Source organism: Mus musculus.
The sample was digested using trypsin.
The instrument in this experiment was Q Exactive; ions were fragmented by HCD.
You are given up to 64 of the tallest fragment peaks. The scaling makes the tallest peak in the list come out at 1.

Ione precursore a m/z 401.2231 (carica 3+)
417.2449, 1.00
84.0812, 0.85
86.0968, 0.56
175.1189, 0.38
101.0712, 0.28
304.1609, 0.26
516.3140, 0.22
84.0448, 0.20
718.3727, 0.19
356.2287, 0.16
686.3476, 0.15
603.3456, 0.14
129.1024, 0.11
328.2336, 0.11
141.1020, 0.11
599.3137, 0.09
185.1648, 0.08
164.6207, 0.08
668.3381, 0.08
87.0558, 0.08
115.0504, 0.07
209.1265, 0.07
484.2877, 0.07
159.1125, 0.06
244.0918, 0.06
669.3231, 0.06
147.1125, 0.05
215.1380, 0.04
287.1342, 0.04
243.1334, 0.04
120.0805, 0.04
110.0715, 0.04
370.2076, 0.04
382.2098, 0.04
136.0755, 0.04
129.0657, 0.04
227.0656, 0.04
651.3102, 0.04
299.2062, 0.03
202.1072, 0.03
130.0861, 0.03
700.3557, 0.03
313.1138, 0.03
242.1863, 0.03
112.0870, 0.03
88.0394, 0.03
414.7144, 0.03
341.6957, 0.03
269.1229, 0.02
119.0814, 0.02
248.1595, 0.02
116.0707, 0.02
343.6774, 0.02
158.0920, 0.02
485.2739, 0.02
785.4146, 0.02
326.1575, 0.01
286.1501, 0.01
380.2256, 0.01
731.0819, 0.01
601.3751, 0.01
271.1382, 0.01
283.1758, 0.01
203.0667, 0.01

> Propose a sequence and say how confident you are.
* K(+114.04)LQDSVLER	0.99

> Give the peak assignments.
m/z 175.1189: y(1)
m/z 304.1609: y(2)
m/z 417.2449: y(3)
m/z 209.1265: y(3)²⁺
m/z 516.3140: y(4)
m/z 603.3456: y(5)
m/z 718.3727: y(6)
m/z 356.2287: b(2)
m/z 484.2877: b(3)
m/z 599.3137: b(4)
m/z 686.3476: b(5)
m/z 343.6774: b(5)²⁺
m/z 785.4146: b(6)
m/z 158.0920: y(1)-NH3
m/z 286.1501: y(2)-H2O
m/z 287.1342: y(2)-NH3
m/z 700.3557: y(6)-H2O
m/z 414.7144: y(7)-H2O²⁺
m/z 668.3381: b(5)-H2O
m/z 669.3231: b(5)-NH3
m/z 328.2336: a(2)
m/z 203.0667: int(DS)
m/z 215.1380: int(LE-CO)
m/z 243.1334: int(LE)
m/z 244.0918: int(QD)
m/z 84.0448: immonium E-H2O
m/z 86.0968: immonium L/I
m/z 88.0394: immonium D
m/z 101.0712: immonium Q
m/z 112.0870: immonium R-NH3